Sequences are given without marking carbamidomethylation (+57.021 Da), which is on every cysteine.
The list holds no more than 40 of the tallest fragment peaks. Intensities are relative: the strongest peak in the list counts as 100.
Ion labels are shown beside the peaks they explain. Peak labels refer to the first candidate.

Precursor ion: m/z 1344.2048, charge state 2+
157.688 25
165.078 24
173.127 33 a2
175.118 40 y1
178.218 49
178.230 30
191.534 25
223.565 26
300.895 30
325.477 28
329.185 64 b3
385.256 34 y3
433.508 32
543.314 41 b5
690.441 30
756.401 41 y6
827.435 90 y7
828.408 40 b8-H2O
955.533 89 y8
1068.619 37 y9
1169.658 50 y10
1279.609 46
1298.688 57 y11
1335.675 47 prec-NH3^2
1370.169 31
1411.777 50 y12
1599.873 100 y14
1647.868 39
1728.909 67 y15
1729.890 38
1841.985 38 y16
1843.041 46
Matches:
1. TVQLTSSELESTLETLKAENQPIR (prob. 99%)
Mods: none | Formula: C114H195N31O43 | Calculated mass: 2686.4025 Da | Explained intensity: 65% | Cleavages seen: 14 of 23 | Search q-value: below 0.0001 | Protein match: Leucine-rich PPR motif-containing protein, mitochondrial (LRPPRC, P42704) | Protein positions: 656-679 | Protein's organism: Homo sapiens | Measured neutral mass: 2686.395 Da | Order not fixed by the main ion series: T1-Q3, L4-T5, S6-E8, S11-T12, E19-Q21, P22-I23

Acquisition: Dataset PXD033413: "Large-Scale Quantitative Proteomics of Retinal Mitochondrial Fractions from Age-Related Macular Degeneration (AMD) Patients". Sampled organism(s): Homo sapiens. The sample: material: retinal pigment epithelium, organelle-enriched fraction; clinical group: early AMD (Minnesota Grading System stage 2). Cleavage enzyme: trypsin. MS/MS acquired on Orbitrap Fusion Lumos.